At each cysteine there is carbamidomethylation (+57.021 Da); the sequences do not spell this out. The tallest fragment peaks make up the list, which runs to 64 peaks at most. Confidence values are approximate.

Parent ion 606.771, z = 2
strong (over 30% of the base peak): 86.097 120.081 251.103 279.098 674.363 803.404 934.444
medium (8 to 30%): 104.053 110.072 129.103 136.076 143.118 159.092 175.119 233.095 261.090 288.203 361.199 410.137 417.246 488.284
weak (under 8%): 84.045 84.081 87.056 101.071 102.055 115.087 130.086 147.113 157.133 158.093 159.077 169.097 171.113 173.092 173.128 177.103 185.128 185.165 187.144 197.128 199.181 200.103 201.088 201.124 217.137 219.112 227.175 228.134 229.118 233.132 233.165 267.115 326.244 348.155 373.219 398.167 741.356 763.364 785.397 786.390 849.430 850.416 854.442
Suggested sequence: DYMEWAELR
Confidence in the match: 0.99
Modified residues: none
Bonds covered: 7 of 8
Protein: N-acetyltransferase (EHO51_02960, A0A3G8M1E3)
Location: 28-36
Matched peaks: y1+ (175.12), y2+ (288.20), y3+ (417.25), y4+ (488.28), y5+ (674.36), y6+ (803.40), y7+ (934.44), b2+ (279.10), b3+ (410.14), y1-NH3+ (158.09), y6-H2O+ (785.40), b2-H2O+ (261.09), a2+ (251.10), int. AE-CO (173.09), int. AE (201.09), immonium E-H2O (84.05), immonium L/I (86.10), immonium E (102.06), immonium M (104.05), immonium Y (136.08), immonium W (159.09)

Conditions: The analysed material came from Methylocystis hydrogenophila. Experimental condition: strain: SC2; material: cells. Digestion protease: trypsin. Note that the instrument was Q Exactive.